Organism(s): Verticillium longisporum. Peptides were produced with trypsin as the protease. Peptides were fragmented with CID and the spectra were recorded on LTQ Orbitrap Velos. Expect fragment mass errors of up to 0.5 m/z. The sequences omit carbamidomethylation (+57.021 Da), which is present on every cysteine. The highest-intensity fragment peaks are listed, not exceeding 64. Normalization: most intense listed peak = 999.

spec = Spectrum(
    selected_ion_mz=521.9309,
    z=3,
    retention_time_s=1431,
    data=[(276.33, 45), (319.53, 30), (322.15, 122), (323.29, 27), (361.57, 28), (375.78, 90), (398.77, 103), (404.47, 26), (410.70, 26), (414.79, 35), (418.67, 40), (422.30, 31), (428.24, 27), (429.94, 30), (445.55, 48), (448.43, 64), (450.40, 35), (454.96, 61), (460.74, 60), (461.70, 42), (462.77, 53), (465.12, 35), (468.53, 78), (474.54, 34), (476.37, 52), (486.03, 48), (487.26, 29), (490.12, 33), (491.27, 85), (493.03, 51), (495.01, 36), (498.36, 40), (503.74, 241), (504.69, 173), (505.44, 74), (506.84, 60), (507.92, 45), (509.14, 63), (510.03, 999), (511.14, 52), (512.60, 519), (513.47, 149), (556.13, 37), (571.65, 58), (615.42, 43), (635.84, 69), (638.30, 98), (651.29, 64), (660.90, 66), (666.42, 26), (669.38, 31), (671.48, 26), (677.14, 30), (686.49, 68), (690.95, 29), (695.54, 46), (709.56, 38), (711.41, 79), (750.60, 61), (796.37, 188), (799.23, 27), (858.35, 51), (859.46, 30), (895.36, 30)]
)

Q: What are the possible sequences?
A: AATPSQIVSAM(ox)SQTR (0.99)

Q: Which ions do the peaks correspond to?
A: 375.78 is b8-H2O²⁺ | 398.77 is y7²⁺ | 491.27 is y4 | 638.30 is y5 | 669.38 is b7 | 796.37 is y7 | 895.36 is y8

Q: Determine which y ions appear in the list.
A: y4, y5, y7 and y8.

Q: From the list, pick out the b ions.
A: b7.